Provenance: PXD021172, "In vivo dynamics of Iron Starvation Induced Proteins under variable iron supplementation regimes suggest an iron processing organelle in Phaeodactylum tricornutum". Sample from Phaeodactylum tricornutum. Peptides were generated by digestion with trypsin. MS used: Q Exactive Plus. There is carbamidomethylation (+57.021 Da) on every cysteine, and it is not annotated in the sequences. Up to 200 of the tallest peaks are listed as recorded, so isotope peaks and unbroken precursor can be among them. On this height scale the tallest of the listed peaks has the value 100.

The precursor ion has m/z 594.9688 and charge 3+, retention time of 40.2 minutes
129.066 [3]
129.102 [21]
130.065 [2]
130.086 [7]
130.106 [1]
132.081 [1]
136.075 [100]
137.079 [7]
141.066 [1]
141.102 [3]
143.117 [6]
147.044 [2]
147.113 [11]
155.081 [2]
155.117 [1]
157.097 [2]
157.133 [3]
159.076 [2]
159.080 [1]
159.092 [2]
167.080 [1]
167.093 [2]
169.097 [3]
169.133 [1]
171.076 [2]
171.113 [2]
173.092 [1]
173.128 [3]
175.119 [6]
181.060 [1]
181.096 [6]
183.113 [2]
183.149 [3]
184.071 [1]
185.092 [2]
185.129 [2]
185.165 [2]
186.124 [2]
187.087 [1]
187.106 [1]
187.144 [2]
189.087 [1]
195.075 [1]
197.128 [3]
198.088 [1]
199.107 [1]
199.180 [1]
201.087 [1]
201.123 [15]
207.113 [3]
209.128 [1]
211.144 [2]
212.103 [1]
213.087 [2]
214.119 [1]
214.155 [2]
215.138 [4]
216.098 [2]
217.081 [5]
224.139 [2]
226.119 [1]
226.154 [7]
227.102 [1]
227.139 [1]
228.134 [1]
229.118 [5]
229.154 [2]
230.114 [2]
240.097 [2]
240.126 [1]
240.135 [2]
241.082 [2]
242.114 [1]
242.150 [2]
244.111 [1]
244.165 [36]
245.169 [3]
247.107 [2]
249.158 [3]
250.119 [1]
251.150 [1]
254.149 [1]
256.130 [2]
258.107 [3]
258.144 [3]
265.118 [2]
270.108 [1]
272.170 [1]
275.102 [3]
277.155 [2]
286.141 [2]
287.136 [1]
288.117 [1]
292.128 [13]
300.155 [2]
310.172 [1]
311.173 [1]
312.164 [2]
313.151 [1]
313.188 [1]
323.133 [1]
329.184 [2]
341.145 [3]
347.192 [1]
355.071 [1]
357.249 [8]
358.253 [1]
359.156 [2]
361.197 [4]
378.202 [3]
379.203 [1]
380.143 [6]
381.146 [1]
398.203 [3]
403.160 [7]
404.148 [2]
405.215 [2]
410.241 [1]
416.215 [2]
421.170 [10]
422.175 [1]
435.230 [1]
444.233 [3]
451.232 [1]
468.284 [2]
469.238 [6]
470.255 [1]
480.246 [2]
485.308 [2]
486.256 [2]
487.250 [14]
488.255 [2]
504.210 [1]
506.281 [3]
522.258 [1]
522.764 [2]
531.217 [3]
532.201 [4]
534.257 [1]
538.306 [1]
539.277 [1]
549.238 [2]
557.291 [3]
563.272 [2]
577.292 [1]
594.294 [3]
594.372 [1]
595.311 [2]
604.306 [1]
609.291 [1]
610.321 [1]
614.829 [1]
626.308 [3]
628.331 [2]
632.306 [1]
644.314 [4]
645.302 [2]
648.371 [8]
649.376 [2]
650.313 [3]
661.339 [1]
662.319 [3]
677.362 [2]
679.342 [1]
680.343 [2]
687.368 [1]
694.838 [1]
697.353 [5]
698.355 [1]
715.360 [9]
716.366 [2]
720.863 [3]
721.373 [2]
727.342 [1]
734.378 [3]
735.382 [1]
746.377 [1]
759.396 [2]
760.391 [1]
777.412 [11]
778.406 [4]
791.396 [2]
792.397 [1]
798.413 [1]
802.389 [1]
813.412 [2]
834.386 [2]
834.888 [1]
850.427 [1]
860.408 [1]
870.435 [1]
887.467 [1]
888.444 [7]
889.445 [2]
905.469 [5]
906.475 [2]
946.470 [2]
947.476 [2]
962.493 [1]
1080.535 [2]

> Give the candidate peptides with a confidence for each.
1. DIKEASAYQEYQLPK, probability 99%

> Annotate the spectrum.
129.102 is y(1)-H2O, 130.086 is y(1)-NH3, 130.106 is y(1)-H2O M+1, 136.075 is immonium Y, 137.079 is immonium Y M+1, 141.066 is internal AS-H2O, 147.113 is y(1), 159.076 is internal AS, 173.092 is internal EA-CO, 183.149 is internal LP-CO, 201.087 is internal EA, 201.123 is a(2), 211.144 is internal LP, 212.103 is internal ASA-H2O, 214.155 is internal QL-CO, 226.154 is y(2)-H2O, 227.139 is y(2)-NH3, 229.118 is b(2), 230.114 is internal ASA, 240.097 is internal QE-H2O, 240.135 is internal KE-H2O, 242.150 is internal QL, 244.165 is y(2), 245.169 is y(2) M+1, 258.107 is internal QE, 258.144 is internal KE, 270.108 is internal EAS-H2O, 288.117 is internal EAS, 292.128 is internal YQ, 311.173 is internal KEA-H2O, 329.184 is internal KEA, 357.249 is y(3), 358.253 is y(3) M+1, 359.156 is internal EASA, 403.160 is internal YQE-H2O, 405.215 is internal YQL, 416.215 is internal KEAS, 421.170 is internal YQE, 422.175 is internal YQE M+1, 444.233 is y(7)-H2O++, 468.284 is y(4)-NH3, 485.308 is y(4), 486.256 is b(4), 534.257 is internal EYQL, 539.277 is b(5)-H2O, 557.291 is b(5), 626.308 is b(6)-H2O, 648.371 is y(5), 649.376 is y(5) M+1, 687.368 is a(7), 697.353 is b(7)-H2O, 698.355 is b(7)-H2O M+1, 715.360 is b(7), 716.366 is b(7) M+1, 759.396 is y(6)-H2O, 777.412 is y(6), 860.408 is b(8)-H2O, 887.467 is y(7)-H2O, 888.444 is y(7)-NH3, 889.445 is y(7)-NH3 M+1, 905.469 is y(7), 906.475 is y(7) M+1